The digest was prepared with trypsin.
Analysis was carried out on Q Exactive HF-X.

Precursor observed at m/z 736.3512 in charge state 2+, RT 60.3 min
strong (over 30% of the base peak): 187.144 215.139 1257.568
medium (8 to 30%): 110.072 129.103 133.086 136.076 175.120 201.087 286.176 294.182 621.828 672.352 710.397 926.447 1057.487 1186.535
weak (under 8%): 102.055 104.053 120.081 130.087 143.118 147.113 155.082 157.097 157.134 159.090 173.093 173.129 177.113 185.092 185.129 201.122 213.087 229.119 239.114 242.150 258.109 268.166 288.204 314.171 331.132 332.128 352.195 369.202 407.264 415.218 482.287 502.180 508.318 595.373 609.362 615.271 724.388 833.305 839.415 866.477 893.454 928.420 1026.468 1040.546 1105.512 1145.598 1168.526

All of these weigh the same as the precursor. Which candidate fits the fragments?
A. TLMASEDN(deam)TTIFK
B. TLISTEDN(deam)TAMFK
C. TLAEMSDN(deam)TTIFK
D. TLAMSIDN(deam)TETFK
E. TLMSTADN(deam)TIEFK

Option C. b and y ions matched to peaks: 9 for A, 4 for B, 14 for C, 6 for D and 4 for E.

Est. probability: 99%
Explained peaks:
102.055: imm E
104.053: imm M
120.081: imm F
129.103: y1-H2O
130.087: y1-NH3
147.113: y1
157.134: int LA-CO
173.093: int AE-CO
185.129: int LA
187.144: a2
201.087: int AE
215.139: b2
268.166: b3-H2O
286.176: b3
294.182: y2
314.171: int LAE
332.128: int AEM
407.264: y3
415.218: b4
508.318: y4
609.362: y5
724.388: y6
839.415: y7
926.447: y8
1057.487: y9
1168.526: y10-H2O
1186.535: y10
1257.568: y11